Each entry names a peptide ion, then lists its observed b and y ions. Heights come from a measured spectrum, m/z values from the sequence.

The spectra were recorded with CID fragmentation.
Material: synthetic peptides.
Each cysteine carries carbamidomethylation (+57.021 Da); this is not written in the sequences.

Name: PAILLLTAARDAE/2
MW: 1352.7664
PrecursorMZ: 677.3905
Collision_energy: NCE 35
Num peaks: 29
219.098 2 y2
282.181 13 b3
334.124 4 y3
367.177 9 y7 2+
395.265 24 b4
423.719 1 y8 2+
480.261 8 y9 2+
490.226 30 y4
508.349 38 b5
510.832 10 b10 2+
536.803 3 y10 2+
561.263 52 y5
568.345 100 b11 2+
593.346 7 y11 2+
603.864 50 b12 2+
621.433 43 b6
628.864 37 y12 2+
632.300 43 y6
722.481 18 b7
733.348 62 y7
793.518 13 b8
846.432 67 y8
864.555 17 b9
959.516 30 y9
1020.656 26 b10
1072.600 12 y10
1135.683 11 b11
1185.684 6 y11
1206.720 14 b12

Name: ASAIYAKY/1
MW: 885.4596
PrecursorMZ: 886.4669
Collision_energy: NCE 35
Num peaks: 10
310.176 26 y2
343.198 12 b4
381.213 27 y3
506.261 50 b5
544.277 53 y4
577.298 100 b6
657.361 15 y5
705.393 50 b7
728.398 10 y6
815.430 2 y7

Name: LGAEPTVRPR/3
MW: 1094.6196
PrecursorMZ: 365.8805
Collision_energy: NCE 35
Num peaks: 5
171.113 8 b2
242.150 2 b3
428.273 10 y3
463.264 71 y8 2+
491.775 100 y9 2+

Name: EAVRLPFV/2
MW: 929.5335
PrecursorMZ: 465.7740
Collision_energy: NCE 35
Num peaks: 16
201.087 2 b2
265.155 3 y2
285.174 1 b5 2+
300.155 2 b3
333.700 4 b6 2+
362.207 42 y3
365.734 2 y6 2+
401.253 4 y7 2+
407.235 7 b7 2+
456.257 100 b4
475.292 12 y4
569.341 7 b5
631.393 10 y5
666.393 1 b6
730.461 5 y6
813.462 3 b7

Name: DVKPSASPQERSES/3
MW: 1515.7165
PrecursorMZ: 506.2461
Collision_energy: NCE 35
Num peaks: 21
215.103 3 b2
322.124 2 y3
343.198 8 b3
368.167 2 y6 2+
391.706 3 b8 2+
416.693 100 y7 2+
440.250 3 b4
455.735 10 b9 2+
460.209 11 y8 2+
478.226 6 y4
520.256 4 b10 2+
587.770 11 y11 2+
598.320 13 b6
607.268 12 y5
641.823 6 b12 2+
651.818 18 y12 2+
685.352 39 b7
701.352 1 y13 2+
706.344 86 b13 2+
735.327 5 y6
832.380 5 y7

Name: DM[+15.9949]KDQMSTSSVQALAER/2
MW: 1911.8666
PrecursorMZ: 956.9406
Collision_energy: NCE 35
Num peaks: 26
375.199 10 y3
391.165 2 b3
488.283 8 y4
506.192 5 b4
559.320 11 y5
634.250 3 b5
687.378 16 y6
765.291 6 b6
786.447 8 y7
825.909 30 y15 2+
852.323 3 b7
873.479 13 y8
899.427 100 y16 2+
960.511 3 y9
1040.402 2 b9
1061.559 16 y10
1127.434 3 b10
1148.591 40 y11
1226.503 5 b11
1279.631 19 y12
1354.561 3 b12
1407.690 19 y13
1425.599 3 b13
1522.717 14 y14
1538.682 6 b14
1738.762 3 b16

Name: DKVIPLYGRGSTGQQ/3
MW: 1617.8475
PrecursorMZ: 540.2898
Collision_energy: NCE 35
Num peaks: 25
244.129 1 b2
275.135 1 y2
277.171 1 b5 2+
332.156 4 y3
333.713 1 b6 2+
395.694 2 y8 2+
415.245 5 b7 2+
433.204 5 y4
443.755 1 b8 2+
456.282 6 b4
477.225 5 y9 2+
520.236 4 y5
521.806 8 b9 2+
550.317 1 b10 2+
553.334 2 b5
577.258 2 y6
582.294 5 y11 2+
593.833 13 b11 2+
644.356 20 b12 2+
666.419 8 b6
672.867 11 b13 2+
688.370 2 y13 2+
736.896 100 b14 2+
790.380 3 y8
829.482 2 b7

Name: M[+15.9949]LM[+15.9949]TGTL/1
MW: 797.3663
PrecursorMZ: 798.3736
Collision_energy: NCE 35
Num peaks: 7
261.127 10 b2
408.162 44 b3
509.210 20 b4
538.254 30 y5
566.231 24 b5
651.338 4 y6
667.279 100 b6